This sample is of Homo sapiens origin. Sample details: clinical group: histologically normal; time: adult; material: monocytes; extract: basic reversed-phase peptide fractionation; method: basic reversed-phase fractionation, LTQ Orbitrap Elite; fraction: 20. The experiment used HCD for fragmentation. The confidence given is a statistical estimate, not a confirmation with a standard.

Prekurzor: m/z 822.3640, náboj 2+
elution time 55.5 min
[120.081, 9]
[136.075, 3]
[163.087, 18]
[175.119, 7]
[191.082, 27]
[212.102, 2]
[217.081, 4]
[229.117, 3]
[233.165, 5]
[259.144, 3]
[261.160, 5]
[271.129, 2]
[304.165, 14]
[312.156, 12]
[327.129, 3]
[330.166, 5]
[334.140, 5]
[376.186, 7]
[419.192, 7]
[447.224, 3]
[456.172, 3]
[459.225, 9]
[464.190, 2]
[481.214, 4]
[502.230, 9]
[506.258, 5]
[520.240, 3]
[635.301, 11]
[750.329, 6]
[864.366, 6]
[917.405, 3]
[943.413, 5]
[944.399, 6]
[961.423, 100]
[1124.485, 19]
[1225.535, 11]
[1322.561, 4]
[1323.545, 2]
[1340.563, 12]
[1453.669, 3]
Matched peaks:
175.12 y1 +R
506.26 y4 +TTE
635.30 y5 +E
750.33 y6 +D
864.37 y7 +N
961.42 y8 +P
481.21 y8^2
1124.49 y9 +Y
1225.54 y10 +T
191.08 b1 +(carb)-F
304.17 b2 +L
419.19 b3 +D
520.24 b4 +T
1340.56 b11
943.41 y8-H2O
944.40 y8-NH3
502.23 b4-H2O
1322.56 b11-H2O
1323.55 b11-NH3
163.09 a1
212.10 int PN
217.08 int DT
229.12 int LD
312.16 int LDT-H2O
327.13 int PND
330.17 int LDT
456.17 int PNDE
120.08 imm(F)
136.08 imm(Y)
Interpretation: (carb)-FLDTYPNDETTER
Posterior probability: 99%
Calculated mass: 1642.7111 Da; Mass error: +1.4 ppm; Bonds covered: 11 of 12; From protein: Vesicular integral-membrane protein VIP36 (LMAN2, Q12907); Location: 160-172; Taxon: Homo sapiens; Neutral mass: 1642.713 Da